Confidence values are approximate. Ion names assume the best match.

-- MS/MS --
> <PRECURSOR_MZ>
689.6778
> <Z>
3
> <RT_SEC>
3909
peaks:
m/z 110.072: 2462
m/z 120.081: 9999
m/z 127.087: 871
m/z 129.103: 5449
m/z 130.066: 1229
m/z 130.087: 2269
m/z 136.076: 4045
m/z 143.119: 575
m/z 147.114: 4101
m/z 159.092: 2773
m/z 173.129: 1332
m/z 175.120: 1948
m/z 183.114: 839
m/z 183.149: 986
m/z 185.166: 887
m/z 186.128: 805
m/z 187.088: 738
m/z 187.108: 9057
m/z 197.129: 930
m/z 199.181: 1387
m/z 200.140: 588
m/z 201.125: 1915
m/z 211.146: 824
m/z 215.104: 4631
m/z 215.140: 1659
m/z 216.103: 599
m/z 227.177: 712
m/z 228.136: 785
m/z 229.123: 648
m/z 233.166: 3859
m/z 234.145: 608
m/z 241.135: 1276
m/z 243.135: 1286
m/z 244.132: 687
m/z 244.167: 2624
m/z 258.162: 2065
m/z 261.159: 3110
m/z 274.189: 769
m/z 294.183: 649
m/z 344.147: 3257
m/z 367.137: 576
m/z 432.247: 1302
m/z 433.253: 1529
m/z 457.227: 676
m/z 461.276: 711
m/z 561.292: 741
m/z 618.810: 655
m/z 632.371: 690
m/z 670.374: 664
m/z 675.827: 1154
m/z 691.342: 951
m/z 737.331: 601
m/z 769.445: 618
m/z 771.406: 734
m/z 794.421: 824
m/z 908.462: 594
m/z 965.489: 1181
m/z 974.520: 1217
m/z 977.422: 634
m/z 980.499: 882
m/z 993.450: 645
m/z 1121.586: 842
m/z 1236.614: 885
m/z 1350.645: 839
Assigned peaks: 147.114 [y1 +K] | 261.159 [y2 +N] | 771.406 [y6] | 908.462 [y7 +H] | 965.489 [y8 +G] | 1121.586 [y10 +GV] | 561.292 [y10^2] | 1236.614 [y11 +N(deam)] | 618.810 [y11^2] | 1350.645 [y12 +N] | 675.827 [y12^2] | 215.104 [b2 +DV] | 344.147 [b3 +E] | 457.227 [b4 +L] | 129.103 [y1-18] | 130.087 [y1-17] | 244.132 [y2-17] | 187.108 [a2] | 200.140 [internal IN-28] | 215.140 [internal EL-28] | 228.136 [internal IN] | 243.135 [internal EL] | 110.072 [immonium H] | 120.081 [immonium F] | 136.076 [immonium Y]
Peptide: DVELFINN(deam)GVGHSFYLNK
Est. probability: 98%
Also possible: none
Chemical formula: C95H139N23O29
Monoisotopic mass: 2066.0109 Da
Intensity explained: 59%
Bonds covered: 11 of 17
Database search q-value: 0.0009
Precursor neutral mass: 2066.012 Da
Order not fixed by the main ion series: D1-V2, F5-I6, G9-V10, S13-L16

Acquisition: Peptides were generated by digestion with trypsin. Fragmentation by HCD.